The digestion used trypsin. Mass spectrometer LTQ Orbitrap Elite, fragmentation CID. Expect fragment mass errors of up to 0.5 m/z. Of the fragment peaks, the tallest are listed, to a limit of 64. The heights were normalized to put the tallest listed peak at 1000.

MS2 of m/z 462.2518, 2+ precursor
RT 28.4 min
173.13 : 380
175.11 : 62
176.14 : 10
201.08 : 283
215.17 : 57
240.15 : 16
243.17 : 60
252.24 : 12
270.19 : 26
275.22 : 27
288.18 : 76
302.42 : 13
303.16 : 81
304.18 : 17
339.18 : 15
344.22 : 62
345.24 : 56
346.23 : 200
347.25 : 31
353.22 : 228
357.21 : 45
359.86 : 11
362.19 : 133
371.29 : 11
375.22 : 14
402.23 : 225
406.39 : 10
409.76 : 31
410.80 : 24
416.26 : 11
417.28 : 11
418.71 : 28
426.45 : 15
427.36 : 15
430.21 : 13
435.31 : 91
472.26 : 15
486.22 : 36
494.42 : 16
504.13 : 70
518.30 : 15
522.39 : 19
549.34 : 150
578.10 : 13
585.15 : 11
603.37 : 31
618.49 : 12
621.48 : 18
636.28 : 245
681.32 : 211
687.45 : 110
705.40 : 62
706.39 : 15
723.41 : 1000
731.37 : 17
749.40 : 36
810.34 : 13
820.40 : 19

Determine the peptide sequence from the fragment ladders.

Given a precursor m/z of 462.2518 and a charge of 2+, the neutral mass equals 922.489 Da.

The y ions, taken from the C-terminus, build up from water plus a proton (19.018):
y1 175.11: +156.09 = R
y2 303.16: +128.05 = K/Q
y3 402.23: +99.07 = V
y4 549.34: +147.11 = F
y5 636.28: +86.94 = S
y6 723.41: +87.13 = S
What is left from the last y ion to MH+: 200.09 = possibly A + E, or L/I + S, or T + V

Stepping through the b ions from the N-terminus, beginning from a proton (1.007):
b2 201.08: +200.07 = possibly A + E, or L/I + S, or T + V
b3 288.18: +87.10 = S
b? 749.40: +461.22 = residues left unassigned
From the last b ion to the whole peptide (MH+, less water): 156.09 = R

So far the sequence reads [gap 200.07]SSFV(K/Q)R, with masses in place of the unread parts.

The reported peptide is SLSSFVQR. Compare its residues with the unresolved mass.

- SL: calculated 200.116, observed 200.07
Peptide mass: 922.487 Da (calculated).

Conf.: almost certain
Fragment matches: 173.13 a2, 175.11 y1, 201.08 b2, 270.19 b3-H2O, 275.22 y4(2+), 288.18 b3, 303.16 y2, 353.22 y6-H2O(2+), 357.21 b4-H2O, 362.19 y6(2+), 402.23 y3, 409.76 y7-H2O(2+), 418.71 y7(2+), 549.34 y4, 603.37 b6-H2O, 636.28 y5, 705.40 y6-H2O, 723.41 y6, 749.40 b7